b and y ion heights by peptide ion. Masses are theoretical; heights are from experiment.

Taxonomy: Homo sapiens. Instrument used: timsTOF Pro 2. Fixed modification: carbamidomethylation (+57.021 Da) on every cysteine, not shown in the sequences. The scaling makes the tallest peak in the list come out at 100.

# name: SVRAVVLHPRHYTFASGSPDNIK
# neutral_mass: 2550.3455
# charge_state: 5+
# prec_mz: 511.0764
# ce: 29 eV
|m/z (Th)|INTENSITY|label|
|:---|:---|:---|
|260.20|26|y2|
|489.27|19|y4|
|513.31|47|b5|
|586.32|100|y5|
|612.38|52|b6|
|626.87|76|b11(2+)|
|673.35|21|y6|
|725.47|44|b7|
|730.37|56|y7|
|940.01|40|b17(2+)|

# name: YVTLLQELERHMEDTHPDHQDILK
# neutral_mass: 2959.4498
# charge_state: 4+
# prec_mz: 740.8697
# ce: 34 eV
|m/z (Th)|INTENSITY|label|
|:---|:---|:---|
|263.14|72|b2|
|364.19|76|b3|
|373.28|88|y3|
|477.27|77|b4|
|483.26|75|y8(2+)|
|590.35|40|b5|
|602.31|62|y10(2+)|
|616.37|49|y5|
|623.35|50|b10(2+)|
|753.43|70|y6|
|858.39|66|y14(2+)|
|879.43|66|b14(2+)|
|929.95|57|b15(2+)|
|960.54|73|b8|
|965.51|34|y8|
|998.48|100|b16(2+)|
|1102.56|57|y9|
|1104.52|50|b18(2+)|
|1242.60|8|y20(2+)|

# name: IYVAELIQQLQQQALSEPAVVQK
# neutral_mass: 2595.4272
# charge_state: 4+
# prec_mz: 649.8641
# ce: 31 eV
|m/z (Th)|INTENSITY|label|
|:---|:---|:---|
|277.15|100|b2|
|374.24|40|y3|
|576.30|59|b5|
|641.40|85|y6|
|689.39|72|b6|
|802.47|50|b7|
|857.47|56|y8|
|970.56|34|y9|

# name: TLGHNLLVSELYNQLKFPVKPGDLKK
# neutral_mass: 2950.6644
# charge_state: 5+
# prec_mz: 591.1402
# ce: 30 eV
|m/z (Th)|INTENSITY|label|
|:---|:---|:---|
|388.29|78|y3|
|523.26|51|b5|
|628.89|67|y11(2+)|
|636.35|25|b6|
|657.39|92|y6|
|670.86|40|b12(2+)|
|749.43|64|b7|
|806.48|90|y14(2+)|
|884.56|56|y8|
|888.01|80|y15(2+)|
|944.56|70|y16(2+)|
|981.61|36|y9|
|1034.56|8|b18(2+)|
|1052.59|100|y18(2+)|

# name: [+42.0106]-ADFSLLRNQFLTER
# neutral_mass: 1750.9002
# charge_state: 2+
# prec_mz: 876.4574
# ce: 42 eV
|m/z (Th)|INTENSITY|label|
|:---|:---|:---|
|463.18|79|b4|
|576.27|100|b5|
|665.36|63|y5|
|689.35|48|b6|
|1063.56|85|y8|
|1176.65|60|y9|
|1289.73|66|y10|

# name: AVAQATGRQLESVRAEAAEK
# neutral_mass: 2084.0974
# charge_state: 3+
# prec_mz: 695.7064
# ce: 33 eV
|m/z (Th)|INTENSITY|label|
|:---|:---|:---|
|774.41|23|y7|
|834.44|57|b16(2+)|
|858.46|42|y16(2+)|
|905.48|59|b18(2+)|
|922.48|50|y17(2+)|
|958.00|100|y18(2+)|
|970.00|5|b19(2+)|
|1089.55|24|y10|
|1125.60|42|b11|

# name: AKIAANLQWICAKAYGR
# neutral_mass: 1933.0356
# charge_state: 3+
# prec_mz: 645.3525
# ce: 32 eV
|m/z (Th)|INTENSITY|label|
|:---|:---|:---|
|313.22|21|b3|
|384.26|21|b4|
|455.30|17|b5|
|569.34|35|b6|
|683.36|32|y11(2+)|
|740.38|51|y12(2+)|
|775.90|100|y13(2+)|
|811.42|91|y14(2+)|
|867.96|77|y15(2+)|
|932.01|28|y16(2+)|
|1479.75|16|y12|
|1550.79|19|y13|

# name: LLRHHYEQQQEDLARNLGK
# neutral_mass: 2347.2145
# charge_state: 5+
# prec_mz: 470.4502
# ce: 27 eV
|m/z (Th)|INTENSITY|label|
|:---|:---|:---|
|329.20|75|b5(2+)|
|386.25|69|y7(2+)|
|431.26|46|y4|
|443.76|73|y8(2+)|
|475.25|34|b7(2+)|
|508.28|49|y9(2+)|
|520.34|100|b4|
|539.28|52|b8(2+)|
|572.31|60|y10(2+)|
|603.31|98|b9(2+)|
|657.39|47|b5|
|658.40|83|y6|
|700.37|35|y12(2+)|
|771.48|46|y7|
|820.46|33|b6|
|949.50|36|b7|
|1077.56|69|b8|

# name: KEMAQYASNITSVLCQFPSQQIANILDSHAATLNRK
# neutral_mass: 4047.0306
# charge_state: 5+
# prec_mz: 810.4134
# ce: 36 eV
|m/z (Th)|INTENSITY|label|
|:---|:---|:---|
|568.77|72|b10(2+)|
|588.28|44|b5|
|631.39|34|y5|
|662.81|100|b12(2+)|
|726.90|37|y13(2+)|
|751.34|57|b6|
|762.42|76|y14(2+)|
|768.89|91|b14(2+)|
|773.46|41|y7|
|822.38|76|b7|
|882.99|88|y16(2+)|
|909.41|29|b8|
|997.55|42|y9|
|1023.46|32|b9|
|1039.06|97|y19(2+)|
|1112.58|37|y10|
|1136.54|47|b10|
|1237.59|36|b11|
|1313.18|55|y23(2+)|
|1406.23|60|y25(2+)|
|1423.69|20|b13|